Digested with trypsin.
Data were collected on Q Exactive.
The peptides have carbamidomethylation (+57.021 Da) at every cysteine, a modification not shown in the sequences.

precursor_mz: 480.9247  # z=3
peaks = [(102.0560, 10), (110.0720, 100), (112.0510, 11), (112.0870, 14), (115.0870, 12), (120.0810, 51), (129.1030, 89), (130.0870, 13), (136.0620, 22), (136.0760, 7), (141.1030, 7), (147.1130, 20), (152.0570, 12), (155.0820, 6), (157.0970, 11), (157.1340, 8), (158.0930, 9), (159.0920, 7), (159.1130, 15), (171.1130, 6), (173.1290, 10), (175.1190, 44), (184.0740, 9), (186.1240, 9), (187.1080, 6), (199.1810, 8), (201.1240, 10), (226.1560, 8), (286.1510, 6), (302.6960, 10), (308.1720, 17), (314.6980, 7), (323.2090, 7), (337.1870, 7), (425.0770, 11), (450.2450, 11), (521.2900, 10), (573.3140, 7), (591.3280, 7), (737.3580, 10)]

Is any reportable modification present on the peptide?
No, nothing to report.

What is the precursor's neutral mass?
Applying (m/z − 1.00728) × 3 yields 1439.752 Da.

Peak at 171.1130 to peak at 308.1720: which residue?
Gap of 137.0590 observed, consistent with residue mass 137.0589 for histidine (H).

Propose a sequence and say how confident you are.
{"GIHPSVISEAFQR": "99%"}

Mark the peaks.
{"imm(E)": 102.0560, "imm(H)": 110.0720, "imm(R-NH3)": 112.0870, "imm(F)": 120.0810, "y1-NH3": 158.0930, "int. SV-CO": 159.1130, "b2": 171.1130, "int. IS-CO": 173.1290, "y1": 175.1190, "int. SV": 187.1080, "int. IS": 201.1240, "y2-NH3": 286.1510, "b3": 308.1720, "y3": 450.2450, "b6-H2O": 573.3140, "b6": 591.3280, "y6": 737.3580}

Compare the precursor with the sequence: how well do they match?
A theoretical m/z of 480.9246 puts the error at +0.1 ppm.